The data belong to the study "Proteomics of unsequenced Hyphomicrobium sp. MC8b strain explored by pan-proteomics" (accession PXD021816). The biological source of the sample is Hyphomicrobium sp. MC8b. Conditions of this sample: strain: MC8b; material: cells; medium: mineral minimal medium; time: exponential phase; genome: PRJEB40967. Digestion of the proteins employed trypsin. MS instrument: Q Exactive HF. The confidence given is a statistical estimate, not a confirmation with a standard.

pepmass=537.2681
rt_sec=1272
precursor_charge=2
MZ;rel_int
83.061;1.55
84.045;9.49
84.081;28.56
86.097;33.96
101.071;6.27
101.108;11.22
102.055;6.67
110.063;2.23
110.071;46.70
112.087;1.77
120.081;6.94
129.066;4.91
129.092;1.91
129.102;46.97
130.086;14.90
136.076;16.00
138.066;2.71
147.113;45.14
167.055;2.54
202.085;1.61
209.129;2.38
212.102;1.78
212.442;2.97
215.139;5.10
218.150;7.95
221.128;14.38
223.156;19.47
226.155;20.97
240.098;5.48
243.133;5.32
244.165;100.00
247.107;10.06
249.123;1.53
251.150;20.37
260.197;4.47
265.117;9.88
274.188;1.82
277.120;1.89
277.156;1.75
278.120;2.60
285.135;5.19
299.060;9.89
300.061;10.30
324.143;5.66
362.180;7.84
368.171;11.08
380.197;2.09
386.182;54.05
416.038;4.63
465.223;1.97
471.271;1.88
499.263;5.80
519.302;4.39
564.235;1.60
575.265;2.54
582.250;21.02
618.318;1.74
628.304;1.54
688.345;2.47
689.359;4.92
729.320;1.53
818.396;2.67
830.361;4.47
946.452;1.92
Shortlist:
1. TFHIESDPK, probability 99%
Chemical formula: C48H72N12O16; Calculated monoisotopic mass: 1072.5189 Da; Share of listed intensity explained: 75%; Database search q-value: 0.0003; Order not fixed by the main ion series: T1-F2, S6-D7
Ions assigned:
immonium E-H2O	84.05
immonium K-NH3	84.08
immonium L/I	86.10
immonium K	101.11
immonium E	102.06
immonium H	110.07
immonium F	120.08
y1-H2O	129.10
y1-NH3	130.09
y1	147.11
int. IE-CO	215.14
a2	221.13
int. HI-CO	223.16
y2-H2O	226.16
int. IE	243.13
y2	244.17
b2	249.12
int. HI	251.15
int. FH	285.14
b3-H2O	368.17
b3	386.18
a4	471.27
b4	499.26
y5	575.27
b5	628.30
y6	688.35
b7	830.36